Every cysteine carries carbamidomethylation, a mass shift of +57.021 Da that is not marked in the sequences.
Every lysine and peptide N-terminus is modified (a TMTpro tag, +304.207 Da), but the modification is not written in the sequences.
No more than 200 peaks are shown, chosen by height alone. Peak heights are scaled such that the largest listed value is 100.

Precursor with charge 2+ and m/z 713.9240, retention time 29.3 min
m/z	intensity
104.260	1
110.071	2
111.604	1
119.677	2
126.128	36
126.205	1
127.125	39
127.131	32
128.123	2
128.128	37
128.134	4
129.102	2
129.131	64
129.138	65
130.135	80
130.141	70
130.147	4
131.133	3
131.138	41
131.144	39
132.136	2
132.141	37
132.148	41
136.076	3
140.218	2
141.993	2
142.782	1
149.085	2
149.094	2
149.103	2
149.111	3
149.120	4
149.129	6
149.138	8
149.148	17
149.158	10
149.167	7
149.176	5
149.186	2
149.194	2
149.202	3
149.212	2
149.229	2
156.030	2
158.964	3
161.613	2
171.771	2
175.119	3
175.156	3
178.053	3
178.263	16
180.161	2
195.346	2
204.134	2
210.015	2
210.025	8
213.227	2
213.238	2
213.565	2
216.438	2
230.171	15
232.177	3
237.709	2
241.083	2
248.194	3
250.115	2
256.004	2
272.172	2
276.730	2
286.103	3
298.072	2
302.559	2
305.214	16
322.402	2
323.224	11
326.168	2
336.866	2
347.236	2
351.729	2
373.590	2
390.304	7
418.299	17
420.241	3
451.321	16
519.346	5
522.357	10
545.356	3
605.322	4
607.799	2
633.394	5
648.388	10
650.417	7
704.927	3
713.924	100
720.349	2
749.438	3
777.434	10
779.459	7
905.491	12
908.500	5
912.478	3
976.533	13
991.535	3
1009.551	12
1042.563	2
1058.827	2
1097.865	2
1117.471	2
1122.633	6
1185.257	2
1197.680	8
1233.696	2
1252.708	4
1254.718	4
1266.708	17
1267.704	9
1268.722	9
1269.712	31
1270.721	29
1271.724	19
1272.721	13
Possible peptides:
* LTEEQAK | 99%
Modified residues: only the fixed ones
Elemental formula: C50[13C]14H109N11[15N]4O20
Theoretical neutral mass: 1425.8324 Da
Precursor mass error: +0.7 ppm
Matched intensity: 68%
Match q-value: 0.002
Protein: Disks large homolog 2 (Dlg2, Q91XM9)
What each peak is:
- 451.321: y1
- 522.357: y2
- 650.417: y3
- 779.459: y4
- 908.500: y5
- 1009.551: y6
- 418.299: b1
- 519.346: b2
- 648.388: b3
- 777.434: b4
- 905.491: b5
- 976.533: b6
- 633.394: y3-NH3
- 991.535: y6-H2O
- 390.304: a1
- 749.438: a4
- 713.924: p++
- 305.214: whole tag
- 126.128: reporter ion
- 127.125: reporter ion
- 127.131: reporter ion
- 128.123: reporter ion
- 128.128: reporter ion
- 128.134: reporter ion
- 129.131: reporter ion
- 129.138: reporter ion
- 130.135: reporter ion
- 130.141: reporter ion
- 130.147: reporter ion
- 131.133: reporter ion
- 131.138: reporter ion
- 131.144: reporter ion
- 132.136: reporter ion
- 132.141: reporter ion
- 132.148: reporter ion

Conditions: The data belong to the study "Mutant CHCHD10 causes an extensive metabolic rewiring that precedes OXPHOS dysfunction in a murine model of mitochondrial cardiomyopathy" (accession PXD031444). Source organism: Mus musculus. Conditions of this sample: material: heart. Cleaved with trypsin. Setup: Orbitrap Fusion Lumos, HCD.